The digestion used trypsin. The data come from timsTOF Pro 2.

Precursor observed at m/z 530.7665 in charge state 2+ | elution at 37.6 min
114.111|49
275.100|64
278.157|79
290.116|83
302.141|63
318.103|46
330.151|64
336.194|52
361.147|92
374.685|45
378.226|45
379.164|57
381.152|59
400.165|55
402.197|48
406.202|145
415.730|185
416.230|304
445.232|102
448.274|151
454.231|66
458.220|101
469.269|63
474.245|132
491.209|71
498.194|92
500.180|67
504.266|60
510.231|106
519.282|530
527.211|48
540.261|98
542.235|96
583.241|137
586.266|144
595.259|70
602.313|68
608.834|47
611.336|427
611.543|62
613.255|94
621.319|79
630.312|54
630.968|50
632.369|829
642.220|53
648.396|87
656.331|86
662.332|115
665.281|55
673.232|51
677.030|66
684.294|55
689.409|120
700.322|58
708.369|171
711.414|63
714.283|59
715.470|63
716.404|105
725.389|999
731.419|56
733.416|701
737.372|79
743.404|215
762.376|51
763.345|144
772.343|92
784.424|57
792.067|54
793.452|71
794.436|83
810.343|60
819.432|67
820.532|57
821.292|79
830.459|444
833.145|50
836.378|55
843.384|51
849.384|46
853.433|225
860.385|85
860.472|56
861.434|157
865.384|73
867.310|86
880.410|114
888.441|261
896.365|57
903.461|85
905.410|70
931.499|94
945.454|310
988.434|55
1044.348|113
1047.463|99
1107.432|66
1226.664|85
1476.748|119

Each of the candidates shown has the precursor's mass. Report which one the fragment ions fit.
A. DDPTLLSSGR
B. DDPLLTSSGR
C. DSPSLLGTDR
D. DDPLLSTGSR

A, peptide DDPTLLSSGR.

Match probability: 0.99
What each peak is:
302.141  y3-NH3
406.202  y4
415.730  y8++
519.282  y5
542.235  b5
632.369  y6
716.404  y7-NH3
733.416  y7
830.459  y8